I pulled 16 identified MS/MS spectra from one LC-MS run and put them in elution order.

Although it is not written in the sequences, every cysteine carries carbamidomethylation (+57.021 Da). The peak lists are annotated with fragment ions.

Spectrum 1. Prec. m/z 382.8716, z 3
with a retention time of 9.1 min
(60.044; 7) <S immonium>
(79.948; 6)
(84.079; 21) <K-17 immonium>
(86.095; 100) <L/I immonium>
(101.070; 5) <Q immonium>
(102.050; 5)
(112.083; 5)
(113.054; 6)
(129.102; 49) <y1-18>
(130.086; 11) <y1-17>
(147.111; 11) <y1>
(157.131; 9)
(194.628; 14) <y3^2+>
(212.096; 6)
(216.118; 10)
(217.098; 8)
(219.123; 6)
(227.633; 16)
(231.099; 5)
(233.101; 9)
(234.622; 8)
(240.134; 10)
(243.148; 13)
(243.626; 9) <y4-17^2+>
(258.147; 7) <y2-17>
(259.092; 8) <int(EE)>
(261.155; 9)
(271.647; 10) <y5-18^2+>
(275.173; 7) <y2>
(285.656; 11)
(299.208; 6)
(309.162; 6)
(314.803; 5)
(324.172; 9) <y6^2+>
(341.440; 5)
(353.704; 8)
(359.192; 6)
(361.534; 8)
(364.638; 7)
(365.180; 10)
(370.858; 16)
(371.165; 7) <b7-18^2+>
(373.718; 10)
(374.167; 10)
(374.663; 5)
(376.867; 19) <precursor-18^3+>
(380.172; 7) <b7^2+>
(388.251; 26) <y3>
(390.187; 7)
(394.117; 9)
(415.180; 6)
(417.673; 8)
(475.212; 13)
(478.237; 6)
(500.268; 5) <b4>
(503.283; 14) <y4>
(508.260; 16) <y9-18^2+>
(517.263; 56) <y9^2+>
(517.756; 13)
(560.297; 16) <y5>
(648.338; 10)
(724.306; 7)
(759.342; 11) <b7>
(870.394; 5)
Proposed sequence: IKEESGDLQK, probability 0.99
Molecular formula: C48H83N13O19 | Theoretical neutral mass: 1145.5928 Da | Bond coverage: 7 of 9 | Order taken from the database: K2-E4

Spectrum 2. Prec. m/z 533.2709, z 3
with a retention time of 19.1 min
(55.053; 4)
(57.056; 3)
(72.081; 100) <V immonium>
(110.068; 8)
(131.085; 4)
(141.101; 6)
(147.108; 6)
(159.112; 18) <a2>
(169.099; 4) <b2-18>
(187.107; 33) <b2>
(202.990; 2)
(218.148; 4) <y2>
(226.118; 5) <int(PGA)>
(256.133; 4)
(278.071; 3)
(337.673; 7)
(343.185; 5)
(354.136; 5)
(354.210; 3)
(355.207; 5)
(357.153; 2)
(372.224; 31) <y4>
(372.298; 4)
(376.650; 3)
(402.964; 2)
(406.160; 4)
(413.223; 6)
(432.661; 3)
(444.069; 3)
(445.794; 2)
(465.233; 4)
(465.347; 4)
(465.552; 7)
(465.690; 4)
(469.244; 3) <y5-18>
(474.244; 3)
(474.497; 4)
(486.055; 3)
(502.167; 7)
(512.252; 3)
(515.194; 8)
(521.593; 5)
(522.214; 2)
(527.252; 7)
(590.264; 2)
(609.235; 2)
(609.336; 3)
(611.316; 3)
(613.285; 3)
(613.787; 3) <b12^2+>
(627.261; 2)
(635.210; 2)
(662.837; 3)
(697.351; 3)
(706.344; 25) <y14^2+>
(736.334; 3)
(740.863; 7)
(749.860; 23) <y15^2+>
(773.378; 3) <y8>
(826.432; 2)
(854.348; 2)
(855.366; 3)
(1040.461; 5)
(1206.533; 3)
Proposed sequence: VSSVTDHVGTQDPGAK, probability 0.90
Molecular formula: C66H108N20O26 | Theoretical neutral mass: 1596.7744 Da | Bond coverage: 5 of 15 | Order taken from the database: S3-V8, G9-D12, P13-G14, A15-K16

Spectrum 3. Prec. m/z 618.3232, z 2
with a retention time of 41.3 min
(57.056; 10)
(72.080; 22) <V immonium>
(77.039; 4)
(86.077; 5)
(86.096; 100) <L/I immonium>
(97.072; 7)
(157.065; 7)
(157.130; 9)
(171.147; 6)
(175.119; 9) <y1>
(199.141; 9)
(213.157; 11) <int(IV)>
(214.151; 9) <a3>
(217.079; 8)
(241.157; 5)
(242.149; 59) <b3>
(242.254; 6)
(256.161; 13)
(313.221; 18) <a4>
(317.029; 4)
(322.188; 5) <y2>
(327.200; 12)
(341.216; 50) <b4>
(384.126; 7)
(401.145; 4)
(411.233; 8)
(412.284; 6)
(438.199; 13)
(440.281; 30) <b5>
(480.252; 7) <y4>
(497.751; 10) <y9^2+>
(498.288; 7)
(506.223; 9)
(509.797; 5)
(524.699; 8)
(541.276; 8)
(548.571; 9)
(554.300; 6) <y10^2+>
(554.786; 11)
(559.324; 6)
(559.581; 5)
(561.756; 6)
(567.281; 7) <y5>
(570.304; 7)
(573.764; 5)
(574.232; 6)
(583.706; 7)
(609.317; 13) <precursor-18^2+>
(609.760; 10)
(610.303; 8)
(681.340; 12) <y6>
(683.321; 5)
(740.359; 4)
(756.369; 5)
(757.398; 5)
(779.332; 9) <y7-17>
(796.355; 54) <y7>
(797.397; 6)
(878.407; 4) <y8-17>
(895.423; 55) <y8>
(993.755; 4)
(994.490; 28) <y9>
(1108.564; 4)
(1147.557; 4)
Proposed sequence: GAIVVDNSSAFR, probability 0.99
Molecular formula: C53H86N16O18 | Theoretical neutral mass: 1234.6306 Da | Bond coverage: 9 of 11 | Order taken from the database: G1-A2, S9-A10

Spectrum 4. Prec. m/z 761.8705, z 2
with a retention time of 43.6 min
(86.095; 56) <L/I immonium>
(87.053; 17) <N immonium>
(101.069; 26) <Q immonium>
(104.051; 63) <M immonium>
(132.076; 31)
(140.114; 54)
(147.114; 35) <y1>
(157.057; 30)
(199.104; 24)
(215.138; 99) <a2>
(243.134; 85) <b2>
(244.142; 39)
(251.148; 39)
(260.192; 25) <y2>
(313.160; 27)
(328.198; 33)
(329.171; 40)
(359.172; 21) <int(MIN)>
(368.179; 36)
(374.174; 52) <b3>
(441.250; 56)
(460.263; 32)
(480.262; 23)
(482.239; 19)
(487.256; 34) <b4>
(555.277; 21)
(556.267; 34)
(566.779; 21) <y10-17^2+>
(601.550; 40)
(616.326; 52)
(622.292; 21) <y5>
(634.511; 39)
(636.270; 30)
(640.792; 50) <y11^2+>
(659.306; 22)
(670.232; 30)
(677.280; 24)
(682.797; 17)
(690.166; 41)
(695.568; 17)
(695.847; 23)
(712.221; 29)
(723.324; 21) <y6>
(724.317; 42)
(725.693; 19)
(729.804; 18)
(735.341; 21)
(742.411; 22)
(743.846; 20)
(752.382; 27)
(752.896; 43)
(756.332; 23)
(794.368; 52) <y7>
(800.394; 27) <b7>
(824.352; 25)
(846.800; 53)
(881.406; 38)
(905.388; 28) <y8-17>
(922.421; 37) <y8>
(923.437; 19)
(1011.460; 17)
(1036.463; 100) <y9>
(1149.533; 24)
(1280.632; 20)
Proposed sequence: EIMINQATSCDLK, probability 0.98
Molecular formula: C62H107N17O23S2 | Theoretical neutral mass: 1521.7167 Da | Bond coverage: 9 of 12 | Order taken from the database: E1-I2, S9-D11

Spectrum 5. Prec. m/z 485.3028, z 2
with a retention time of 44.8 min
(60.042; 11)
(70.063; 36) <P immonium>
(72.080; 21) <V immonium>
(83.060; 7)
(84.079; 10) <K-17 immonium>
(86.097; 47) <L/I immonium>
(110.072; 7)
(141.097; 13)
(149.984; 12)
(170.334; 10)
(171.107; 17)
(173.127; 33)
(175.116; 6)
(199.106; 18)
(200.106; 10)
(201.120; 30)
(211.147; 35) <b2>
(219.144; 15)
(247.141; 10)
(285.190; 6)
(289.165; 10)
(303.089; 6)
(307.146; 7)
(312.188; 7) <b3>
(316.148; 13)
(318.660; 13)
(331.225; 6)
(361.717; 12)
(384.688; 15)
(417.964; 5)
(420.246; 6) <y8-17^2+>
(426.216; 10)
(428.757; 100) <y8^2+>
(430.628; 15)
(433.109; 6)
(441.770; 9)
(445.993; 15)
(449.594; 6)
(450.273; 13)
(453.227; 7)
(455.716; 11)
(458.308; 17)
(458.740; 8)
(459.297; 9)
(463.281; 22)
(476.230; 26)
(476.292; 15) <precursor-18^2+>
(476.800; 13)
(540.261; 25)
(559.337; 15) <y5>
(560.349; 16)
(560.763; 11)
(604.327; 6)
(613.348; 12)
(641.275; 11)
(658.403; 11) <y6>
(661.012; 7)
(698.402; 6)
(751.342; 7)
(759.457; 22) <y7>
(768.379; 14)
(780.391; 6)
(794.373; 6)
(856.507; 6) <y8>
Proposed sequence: LPTVTPLTK, probability 0.95
Molecular formula: C45H80N10O13 | Theoretical neutral mass: 968.5906 Da | Bond coverage: 4 of 8 | Order taken from the database: T5-K9

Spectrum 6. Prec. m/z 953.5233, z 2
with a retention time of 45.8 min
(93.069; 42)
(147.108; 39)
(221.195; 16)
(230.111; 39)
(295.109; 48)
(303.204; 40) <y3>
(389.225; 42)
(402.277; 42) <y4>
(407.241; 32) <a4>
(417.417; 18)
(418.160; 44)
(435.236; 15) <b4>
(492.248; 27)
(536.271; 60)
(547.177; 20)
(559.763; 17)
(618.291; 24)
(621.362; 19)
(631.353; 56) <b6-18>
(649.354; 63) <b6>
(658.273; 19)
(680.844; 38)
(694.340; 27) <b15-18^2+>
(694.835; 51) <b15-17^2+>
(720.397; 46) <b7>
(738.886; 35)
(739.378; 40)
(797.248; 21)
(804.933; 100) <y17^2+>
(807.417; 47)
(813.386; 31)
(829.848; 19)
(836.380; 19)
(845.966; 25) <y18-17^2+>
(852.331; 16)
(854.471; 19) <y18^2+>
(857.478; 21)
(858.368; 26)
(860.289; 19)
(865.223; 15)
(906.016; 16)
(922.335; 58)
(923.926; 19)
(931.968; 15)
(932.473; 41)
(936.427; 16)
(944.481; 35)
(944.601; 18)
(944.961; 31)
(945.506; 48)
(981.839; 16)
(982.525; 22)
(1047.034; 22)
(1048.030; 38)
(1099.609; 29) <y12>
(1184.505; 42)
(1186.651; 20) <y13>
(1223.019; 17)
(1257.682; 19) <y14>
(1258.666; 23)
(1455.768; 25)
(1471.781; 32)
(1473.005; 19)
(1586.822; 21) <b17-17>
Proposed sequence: TPVHTIASNAGVEGAVVVGK, probability 0.90
Molecular formula: C83H140N24O27 | Theoretical neutral mass: 1905.0320 Da | Bond coverage: 8 of 19 | Order taken from the database: T1-P2, T5-I6, N9-V16, V18-K20

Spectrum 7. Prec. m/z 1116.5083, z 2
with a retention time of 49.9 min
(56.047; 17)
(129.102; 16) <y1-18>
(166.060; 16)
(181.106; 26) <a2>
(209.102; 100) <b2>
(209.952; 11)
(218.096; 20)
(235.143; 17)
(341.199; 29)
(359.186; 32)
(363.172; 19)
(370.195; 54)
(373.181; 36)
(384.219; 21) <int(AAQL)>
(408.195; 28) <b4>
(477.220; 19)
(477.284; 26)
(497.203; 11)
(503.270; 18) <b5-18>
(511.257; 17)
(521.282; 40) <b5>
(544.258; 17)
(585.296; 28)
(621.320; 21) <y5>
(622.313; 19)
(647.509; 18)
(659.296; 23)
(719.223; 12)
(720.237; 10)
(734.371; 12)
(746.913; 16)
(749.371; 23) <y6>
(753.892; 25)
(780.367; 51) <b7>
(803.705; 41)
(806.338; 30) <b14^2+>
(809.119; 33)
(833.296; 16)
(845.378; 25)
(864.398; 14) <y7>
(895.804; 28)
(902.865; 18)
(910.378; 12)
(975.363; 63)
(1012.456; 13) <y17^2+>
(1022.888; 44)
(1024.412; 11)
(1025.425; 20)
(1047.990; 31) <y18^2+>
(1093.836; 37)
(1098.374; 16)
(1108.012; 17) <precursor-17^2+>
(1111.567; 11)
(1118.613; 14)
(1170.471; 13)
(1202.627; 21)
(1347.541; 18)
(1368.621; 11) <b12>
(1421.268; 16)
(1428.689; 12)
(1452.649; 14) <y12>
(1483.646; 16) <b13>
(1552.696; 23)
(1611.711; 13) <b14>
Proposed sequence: HAAQLCVLAEDCDQPDYVK, probability 0.90
Molecular formula: C94H146N26O33S2 | Theoretical neutral mass: 2230.9987 Da | Bond coverage: 8 of 18 | Order taken from the database: A3-Q4, C6-V7, L8-C12, P15-K19

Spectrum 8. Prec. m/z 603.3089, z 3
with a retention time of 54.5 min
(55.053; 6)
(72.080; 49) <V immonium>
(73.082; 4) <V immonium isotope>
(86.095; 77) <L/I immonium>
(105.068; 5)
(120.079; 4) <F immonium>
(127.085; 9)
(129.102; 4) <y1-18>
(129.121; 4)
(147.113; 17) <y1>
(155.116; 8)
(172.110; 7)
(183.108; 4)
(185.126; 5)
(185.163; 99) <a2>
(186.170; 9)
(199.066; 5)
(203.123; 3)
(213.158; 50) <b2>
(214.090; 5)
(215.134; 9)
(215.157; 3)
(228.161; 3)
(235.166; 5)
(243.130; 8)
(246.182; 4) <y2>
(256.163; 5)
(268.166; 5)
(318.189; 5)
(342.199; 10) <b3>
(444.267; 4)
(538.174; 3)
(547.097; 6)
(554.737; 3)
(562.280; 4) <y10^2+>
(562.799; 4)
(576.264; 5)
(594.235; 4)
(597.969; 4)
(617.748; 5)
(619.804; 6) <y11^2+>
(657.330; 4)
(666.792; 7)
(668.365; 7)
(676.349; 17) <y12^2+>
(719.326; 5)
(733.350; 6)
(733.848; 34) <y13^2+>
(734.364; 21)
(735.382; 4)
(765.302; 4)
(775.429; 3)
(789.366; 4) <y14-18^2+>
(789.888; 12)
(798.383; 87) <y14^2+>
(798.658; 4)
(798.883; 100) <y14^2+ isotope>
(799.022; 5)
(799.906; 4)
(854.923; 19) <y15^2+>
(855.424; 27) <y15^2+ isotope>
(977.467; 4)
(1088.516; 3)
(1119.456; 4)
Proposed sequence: VIEDLDSDRDGFISVK, probability 0.99
Molecular formula: C78H126N20O29 | Theoretical neutral mass: 1806.9000 Da | Bond coverage: 8 of 15 | Order taken from the database: S7-S14

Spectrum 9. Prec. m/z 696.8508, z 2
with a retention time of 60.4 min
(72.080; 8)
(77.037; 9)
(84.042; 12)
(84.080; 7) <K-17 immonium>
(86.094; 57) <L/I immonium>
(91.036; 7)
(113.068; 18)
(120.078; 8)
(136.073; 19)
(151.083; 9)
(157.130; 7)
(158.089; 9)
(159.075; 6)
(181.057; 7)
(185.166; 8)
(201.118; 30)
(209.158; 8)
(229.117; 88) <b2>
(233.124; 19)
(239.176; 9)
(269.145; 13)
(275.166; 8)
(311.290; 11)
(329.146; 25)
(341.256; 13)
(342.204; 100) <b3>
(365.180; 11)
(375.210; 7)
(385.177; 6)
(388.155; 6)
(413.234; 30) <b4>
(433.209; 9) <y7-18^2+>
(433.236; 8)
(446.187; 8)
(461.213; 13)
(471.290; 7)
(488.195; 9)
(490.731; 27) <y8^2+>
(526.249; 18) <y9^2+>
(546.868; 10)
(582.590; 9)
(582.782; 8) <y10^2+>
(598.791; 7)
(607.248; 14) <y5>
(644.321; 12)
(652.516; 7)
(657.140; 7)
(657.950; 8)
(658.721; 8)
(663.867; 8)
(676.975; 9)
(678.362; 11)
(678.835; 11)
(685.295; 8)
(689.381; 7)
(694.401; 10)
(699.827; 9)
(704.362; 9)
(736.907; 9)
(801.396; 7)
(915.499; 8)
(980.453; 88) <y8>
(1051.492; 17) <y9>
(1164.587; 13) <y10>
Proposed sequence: DILAPYLDESEK, probability 0.90
Molecular formula: C62H97N13O23 | Theoretical neutral mass: 1391.6820 Da | Bond coverage: 4 of 11 | Order taken from the database: D1-I2, P5-L7, D8-K12

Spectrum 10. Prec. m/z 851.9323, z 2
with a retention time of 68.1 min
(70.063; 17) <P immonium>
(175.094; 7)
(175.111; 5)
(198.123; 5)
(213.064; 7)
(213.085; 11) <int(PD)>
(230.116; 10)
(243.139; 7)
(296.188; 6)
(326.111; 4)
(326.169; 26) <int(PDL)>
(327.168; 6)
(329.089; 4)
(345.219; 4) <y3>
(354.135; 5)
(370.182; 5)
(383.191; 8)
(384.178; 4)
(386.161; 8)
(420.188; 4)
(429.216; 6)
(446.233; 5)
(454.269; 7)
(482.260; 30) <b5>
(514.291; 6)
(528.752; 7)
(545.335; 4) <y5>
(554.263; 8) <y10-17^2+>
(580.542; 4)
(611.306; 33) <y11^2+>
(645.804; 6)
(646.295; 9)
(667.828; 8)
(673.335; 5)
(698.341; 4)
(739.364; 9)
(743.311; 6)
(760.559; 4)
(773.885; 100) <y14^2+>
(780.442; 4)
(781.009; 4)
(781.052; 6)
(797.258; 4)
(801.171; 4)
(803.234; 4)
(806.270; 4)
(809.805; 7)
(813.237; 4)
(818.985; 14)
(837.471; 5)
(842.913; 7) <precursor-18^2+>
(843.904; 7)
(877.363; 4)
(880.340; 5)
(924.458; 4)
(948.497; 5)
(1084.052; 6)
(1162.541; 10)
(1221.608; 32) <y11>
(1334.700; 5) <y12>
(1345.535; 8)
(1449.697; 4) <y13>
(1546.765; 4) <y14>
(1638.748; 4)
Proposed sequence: GVPDLPQCGFSSLAVR, probability 0.90
Molecular formula: C74H119N21O23S | Theoretical neutral mass: 1701.8508 Da | Bond coverage: 6 of 15 | Order taken from the database: G1-V2, P6-S11, S12-L13, A14-R16

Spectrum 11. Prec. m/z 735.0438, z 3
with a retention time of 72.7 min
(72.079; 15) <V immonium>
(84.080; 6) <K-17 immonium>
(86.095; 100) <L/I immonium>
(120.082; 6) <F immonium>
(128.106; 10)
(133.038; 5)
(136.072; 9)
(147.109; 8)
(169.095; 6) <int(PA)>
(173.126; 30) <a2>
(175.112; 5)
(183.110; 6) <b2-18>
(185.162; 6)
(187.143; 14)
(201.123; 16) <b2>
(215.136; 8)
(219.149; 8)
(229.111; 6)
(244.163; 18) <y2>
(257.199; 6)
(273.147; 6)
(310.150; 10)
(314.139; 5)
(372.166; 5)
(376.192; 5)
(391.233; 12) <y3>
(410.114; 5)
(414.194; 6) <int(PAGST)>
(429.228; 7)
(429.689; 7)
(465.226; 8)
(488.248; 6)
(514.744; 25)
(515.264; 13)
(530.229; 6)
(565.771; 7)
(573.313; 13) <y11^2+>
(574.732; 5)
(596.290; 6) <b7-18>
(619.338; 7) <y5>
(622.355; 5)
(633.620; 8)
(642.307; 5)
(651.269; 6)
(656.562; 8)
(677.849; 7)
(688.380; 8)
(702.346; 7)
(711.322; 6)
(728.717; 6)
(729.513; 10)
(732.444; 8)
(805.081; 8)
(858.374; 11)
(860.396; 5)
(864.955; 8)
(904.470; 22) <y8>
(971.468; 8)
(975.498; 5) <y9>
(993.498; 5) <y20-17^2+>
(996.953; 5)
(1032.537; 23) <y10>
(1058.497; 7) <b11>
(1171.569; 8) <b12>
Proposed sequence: VTPAGSTESVEIGAGDLVEFPK, probability 0.90
Molecular formula: C97H155N23O35 | Theoretical neutral mass: 2202.1056 Da | Bond coverage: 8 of 21 | Order taken from the database: V1-T2, P3-E11, G15-L17, V18-E19, P21-K22

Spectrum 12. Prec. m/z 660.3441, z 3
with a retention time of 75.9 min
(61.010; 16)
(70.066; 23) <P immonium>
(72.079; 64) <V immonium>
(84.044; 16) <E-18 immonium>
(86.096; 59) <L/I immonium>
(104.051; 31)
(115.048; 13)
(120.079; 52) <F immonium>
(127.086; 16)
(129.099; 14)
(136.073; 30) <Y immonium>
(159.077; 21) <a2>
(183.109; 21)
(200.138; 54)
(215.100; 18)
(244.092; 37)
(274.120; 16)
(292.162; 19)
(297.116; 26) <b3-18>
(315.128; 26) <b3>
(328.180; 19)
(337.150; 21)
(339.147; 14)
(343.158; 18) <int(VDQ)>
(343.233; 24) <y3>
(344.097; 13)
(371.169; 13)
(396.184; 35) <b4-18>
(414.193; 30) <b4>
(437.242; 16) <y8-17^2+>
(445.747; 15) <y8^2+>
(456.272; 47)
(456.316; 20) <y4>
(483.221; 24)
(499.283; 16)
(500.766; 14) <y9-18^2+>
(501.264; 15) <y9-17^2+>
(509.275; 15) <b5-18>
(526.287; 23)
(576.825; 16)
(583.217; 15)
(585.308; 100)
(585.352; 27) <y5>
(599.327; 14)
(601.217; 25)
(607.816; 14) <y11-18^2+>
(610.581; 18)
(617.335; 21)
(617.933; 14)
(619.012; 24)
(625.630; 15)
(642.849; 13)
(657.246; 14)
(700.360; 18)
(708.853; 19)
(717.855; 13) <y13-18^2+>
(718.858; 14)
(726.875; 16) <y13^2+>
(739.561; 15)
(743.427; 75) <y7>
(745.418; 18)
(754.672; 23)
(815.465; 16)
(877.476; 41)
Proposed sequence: EGQVIGYVDQFGTELPVK, probability 0.90
Molecular formula: C90H139N21O29 | Theoretical neutral mass: 1978.0048 Da | Bond coverage: 8 of 17 | Order taken from the database: E1-Q3, G6-Q10, G12-T13, P16-K18

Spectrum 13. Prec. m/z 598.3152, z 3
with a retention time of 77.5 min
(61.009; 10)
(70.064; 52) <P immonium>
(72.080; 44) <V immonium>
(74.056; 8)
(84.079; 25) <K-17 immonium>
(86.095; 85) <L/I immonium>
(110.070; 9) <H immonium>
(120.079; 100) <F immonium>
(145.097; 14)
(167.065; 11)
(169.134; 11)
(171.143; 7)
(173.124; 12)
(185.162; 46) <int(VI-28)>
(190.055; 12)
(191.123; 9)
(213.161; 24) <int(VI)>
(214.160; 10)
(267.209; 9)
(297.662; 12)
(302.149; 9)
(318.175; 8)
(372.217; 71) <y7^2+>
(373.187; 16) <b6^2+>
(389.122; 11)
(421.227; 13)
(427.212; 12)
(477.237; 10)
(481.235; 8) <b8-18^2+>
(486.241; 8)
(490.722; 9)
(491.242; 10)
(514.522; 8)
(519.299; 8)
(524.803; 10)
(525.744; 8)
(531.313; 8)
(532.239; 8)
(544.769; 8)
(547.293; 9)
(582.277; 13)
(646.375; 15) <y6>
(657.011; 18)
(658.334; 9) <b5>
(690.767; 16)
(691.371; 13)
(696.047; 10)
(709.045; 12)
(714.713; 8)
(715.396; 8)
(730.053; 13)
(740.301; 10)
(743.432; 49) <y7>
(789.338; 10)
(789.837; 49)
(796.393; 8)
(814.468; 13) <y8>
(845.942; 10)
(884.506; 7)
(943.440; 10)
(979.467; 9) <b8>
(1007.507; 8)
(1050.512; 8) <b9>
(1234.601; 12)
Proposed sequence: IHFM[+15.9949]LSSFAPVISAEK, probability 0.85; alternatively something unlisted, probability 0.15
Molecular formula: C83H129N19O23S | Theoretical neutral mass: 1791.9229 Da | Bond coverage: 5 of 15 | Order taken from the database: I1-L5, S7-F8, V11-K16

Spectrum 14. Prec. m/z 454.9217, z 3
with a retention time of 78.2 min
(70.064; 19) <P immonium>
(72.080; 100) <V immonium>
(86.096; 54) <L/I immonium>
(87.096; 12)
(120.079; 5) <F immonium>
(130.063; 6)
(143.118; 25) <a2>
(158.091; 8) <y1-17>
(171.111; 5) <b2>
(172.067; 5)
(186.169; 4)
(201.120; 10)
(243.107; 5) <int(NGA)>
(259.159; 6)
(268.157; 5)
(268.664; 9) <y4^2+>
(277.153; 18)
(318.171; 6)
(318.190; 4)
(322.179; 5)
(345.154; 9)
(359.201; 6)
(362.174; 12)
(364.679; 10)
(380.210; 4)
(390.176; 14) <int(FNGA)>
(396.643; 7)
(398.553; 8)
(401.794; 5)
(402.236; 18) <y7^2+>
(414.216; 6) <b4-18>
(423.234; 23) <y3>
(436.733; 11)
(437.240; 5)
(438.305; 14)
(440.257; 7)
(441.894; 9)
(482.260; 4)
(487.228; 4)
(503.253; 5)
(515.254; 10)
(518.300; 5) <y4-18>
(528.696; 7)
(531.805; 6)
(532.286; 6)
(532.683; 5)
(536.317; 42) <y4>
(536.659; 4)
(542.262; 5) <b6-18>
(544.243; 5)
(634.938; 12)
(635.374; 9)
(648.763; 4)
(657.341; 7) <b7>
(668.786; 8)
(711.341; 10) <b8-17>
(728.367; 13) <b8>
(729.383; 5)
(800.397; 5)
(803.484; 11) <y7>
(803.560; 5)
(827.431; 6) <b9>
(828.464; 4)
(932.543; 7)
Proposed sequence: GLFNGAPAVITFR, probability 0.99
Molecular formula: C64H99N17O16 | Theoretical neutral mass: 1361.7456 Da | Bond coverage: 6 of 12 | Order taken from the database: G1-L2, F3-A6, T11-R13

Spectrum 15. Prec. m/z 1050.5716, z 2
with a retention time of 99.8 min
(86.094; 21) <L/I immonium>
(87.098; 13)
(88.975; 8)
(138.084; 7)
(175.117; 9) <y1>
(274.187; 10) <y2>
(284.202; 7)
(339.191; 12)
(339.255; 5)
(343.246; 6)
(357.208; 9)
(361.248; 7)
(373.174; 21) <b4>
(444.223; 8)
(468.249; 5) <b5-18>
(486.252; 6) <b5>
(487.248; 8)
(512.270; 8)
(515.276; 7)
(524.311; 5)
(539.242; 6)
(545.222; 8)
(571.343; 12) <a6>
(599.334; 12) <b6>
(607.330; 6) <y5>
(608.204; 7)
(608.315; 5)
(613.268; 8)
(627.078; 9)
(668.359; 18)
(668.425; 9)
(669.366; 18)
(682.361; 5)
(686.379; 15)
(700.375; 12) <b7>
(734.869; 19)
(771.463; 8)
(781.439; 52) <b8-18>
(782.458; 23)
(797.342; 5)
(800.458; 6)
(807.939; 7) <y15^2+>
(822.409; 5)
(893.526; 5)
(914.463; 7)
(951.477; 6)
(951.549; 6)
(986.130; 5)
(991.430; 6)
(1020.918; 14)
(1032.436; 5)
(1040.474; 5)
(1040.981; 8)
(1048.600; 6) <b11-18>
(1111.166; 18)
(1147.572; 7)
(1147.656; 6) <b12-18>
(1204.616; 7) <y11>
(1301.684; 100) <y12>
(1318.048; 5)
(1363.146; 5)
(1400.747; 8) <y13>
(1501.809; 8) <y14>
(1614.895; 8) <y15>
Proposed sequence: GISDIITVPGLVNVDFADVR, probability 0.90
Molecular formula: C94H154N24O30 | Theoretical neutral mass: 2099.1263 Da | Bond coverage: 9 of 19 | Order taken from the database: G1-D4, G10-D15, F16-D18

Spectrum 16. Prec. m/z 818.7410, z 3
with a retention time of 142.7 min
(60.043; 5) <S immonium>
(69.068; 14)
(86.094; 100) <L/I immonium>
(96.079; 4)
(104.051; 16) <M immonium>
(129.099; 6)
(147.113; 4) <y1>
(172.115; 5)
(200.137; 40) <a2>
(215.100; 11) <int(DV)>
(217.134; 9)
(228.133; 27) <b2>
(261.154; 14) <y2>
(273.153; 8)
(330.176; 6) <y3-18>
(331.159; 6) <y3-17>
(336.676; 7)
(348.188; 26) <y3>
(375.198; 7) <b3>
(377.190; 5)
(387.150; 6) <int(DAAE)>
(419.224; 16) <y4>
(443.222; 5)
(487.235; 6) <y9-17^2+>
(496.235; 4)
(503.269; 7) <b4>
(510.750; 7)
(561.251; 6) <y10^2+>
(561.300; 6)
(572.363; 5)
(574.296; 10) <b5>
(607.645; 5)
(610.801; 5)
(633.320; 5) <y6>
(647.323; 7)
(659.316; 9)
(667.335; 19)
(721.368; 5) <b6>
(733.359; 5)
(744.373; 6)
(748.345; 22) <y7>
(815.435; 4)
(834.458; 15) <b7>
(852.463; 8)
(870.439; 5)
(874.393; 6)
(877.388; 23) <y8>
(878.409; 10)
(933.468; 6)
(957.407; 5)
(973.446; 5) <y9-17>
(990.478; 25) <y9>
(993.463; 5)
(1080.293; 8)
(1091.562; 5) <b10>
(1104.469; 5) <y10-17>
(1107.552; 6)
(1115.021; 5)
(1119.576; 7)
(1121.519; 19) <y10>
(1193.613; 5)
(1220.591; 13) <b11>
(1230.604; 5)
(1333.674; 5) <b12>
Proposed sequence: NIFQAFIDAAEIMLEDDVASNK, probability 0.90
Molecular formula: C108H168N26O37S | Theoretical neutral mass: 2453.1784 Da | Bond coverage: 17 of 21 | Order taken from the database: N1-I2, D8-A10, D17-V18

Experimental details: Sample origin: Morus alba. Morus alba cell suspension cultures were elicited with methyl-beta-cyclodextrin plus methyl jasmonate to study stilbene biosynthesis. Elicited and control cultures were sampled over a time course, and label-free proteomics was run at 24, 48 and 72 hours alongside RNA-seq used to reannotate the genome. Conditions of this sample: material: suspension culture cells; extract: total protein, phenol extraction, tryptic digest. The digest was prepared with trypsin. Peptides were fragmented with CID and the spectra were recorded on 6550 iFunnel Q-TOF LC/MS.